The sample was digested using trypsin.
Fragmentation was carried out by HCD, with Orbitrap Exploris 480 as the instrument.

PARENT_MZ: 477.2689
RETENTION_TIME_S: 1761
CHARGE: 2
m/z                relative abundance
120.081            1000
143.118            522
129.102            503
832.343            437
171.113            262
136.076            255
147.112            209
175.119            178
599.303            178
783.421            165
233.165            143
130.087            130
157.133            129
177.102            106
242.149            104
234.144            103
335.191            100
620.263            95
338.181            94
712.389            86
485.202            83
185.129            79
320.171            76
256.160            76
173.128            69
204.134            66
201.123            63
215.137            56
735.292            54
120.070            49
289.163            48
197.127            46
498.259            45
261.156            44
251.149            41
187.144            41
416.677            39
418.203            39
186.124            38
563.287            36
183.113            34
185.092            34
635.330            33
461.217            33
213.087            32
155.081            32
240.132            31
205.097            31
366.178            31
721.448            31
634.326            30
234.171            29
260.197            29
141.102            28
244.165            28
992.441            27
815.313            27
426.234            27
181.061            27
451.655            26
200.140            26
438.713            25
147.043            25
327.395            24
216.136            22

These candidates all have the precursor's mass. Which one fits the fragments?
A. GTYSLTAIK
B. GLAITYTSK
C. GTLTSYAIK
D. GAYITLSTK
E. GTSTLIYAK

Best fit: B
Match counts for b and y ions: 2 for A, 9 for B, 2 for C, 2 for D and 1 for E.

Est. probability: 99%
Fragment assignments:
y1+: 147.112
y2+: 234.144
y3+: 335.191
y4+: 498.259
y5+: 599.303
y6+: 712.389
y7+: 783.421
b2+: 171.113
b3+: 242.149
y1-H2O+: 129.102
y1-NH3+: 130.087
y2-H2O+: 216.136
a2+: 143.118
Imm-Y: 136.076
Looks chimeric with: FLSIHPDSDENR (3+), giving y1+ 175.119, y2+ 289.163, y3+ 418.203, y5+ 620.263, y6+ 735.292, y7+ 832.343